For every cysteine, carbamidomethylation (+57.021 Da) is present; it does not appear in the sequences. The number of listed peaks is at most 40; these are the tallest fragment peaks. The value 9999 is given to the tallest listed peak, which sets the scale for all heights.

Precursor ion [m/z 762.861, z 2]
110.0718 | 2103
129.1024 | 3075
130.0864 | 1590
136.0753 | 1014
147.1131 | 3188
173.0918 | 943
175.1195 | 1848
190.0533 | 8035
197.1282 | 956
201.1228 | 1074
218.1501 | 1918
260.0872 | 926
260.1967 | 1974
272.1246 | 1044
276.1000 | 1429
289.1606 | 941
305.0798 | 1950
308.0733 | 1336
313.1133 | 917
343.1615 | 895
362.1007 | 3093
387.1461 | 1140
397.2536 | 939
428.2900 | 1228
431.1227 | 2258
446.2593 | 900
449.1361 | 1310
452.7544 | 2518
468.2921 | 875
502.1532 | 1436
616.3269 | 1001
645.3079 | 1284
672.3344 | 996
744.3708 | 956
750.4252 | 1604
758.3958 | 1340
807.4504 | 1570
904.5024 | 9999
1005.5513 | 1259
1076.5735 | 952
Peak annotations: 147.1131 -> y1 +K | 260.1967 -> y2 +L | 397.2536 -> y3 +H | 468.2921 -> y4 +A | 750.4252 -> y7 +PGQ | 807.4504 -> y8 +G | 904.5024 -> y9 +P | 452.7544 -> y9++ | 1005.5513 -> y10 +T | 1076.5735 -> y11 +A | 190.0533 -> b1 +[+42.0106]-M[+15.9949] | 305.0798 -> b2 +D | 362.1007 -> b3 +G | 449.1361 -> b4 +S | 129.1024 -> y1-H2O | 130.0864 -> y1-NH3 | 431.1227 -> b4-H2O | 502.1532 -> b5-H2O | 173.0918 -> int(AT) | 260.0872 -> int(DGS) | 110.0718 -> immonium H
Call: [+42.0106]-M[+15.9949]DGSATPGPGQAHLK, 99%
Molecular formula: C63H101N19O23S | Monoisotopic mass: 1523.7038 Da | Backbone bonds with an ion: 12 of 14 | Source protein: DNA-directed RNA polymerases I, II, and III subunit RPABC4 (rpb-12, Q9U3I0) | Protein's organism: Caenorhabditis elegans | Observed mass: 1523.707 Da

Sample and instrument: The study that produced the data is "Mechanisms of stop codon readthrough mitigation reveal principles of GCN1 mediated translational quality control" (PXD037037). Organisms in this study: Caenorhabditis elegans and Homo sapiens. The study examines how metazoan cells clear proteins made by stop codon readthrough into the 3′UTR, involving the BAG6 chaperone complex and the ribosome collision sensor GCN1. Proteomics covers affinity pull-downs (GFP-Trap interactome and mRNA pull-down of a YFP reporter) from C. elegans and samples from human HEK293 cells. Peptides were produced with trypsin as the protease. MS/MS on Q Exactive HF, fragmentation by HCD.